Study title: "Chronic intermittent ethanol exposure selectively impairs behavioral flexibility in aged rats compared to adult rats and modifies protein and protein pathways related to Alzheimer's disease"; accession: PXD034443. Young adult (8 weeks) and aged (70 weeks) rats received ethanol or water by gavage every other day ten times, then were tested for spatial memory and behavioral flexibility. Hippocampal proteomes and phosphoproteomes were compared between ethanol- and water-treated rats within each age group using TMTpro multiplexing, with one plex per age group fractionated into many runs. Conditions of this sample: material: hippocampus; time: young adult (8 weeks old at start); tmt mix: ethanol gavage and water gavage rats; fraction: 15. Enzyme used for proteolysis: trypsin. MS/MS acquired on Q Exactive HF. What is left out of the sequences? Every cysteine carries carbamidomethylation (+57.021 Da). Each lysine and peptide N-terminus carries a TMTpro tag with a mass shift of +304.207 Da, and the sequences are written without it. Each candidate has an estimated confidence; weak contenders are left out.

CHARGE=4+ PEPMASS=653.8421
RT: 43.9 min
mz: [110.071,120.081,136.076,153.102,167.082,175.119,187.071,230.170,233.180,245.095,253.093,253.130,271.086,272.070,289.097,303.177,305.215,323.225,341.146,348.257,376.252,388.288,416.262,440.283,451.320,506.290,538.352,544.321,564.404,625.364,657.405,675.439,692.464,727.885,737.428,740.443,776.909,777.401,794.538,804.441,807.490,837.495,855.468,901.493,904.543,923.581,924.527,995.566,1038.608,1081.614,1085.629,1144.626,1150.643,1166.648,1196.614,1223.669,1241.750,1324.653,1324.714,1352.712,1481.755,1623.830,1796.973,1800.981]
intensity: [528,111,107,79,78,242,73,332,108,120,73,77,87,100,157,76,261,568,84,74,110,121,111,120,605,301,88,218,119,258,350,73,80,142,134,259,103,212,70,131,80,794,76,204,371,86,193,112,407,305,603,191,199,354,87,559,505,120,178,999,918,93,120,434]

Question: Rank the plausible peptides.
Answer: GKEDEGEEAASPM[Oxidation]LQIQR 99%

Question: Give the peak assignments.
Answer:
837.495 y7-CH4SO
1038.608 b4
657.405 y5
305.215 cleaved tag
740.443 y6-CH4SO
175.119 y1
544.321 y4
777.401 b9^2
901.493 y7
924.527 y8-CH4SO
804.441 y6
995.566 y9-CH4SO
416.262 y3
923.581 b3
303.177 y2
794.538 b2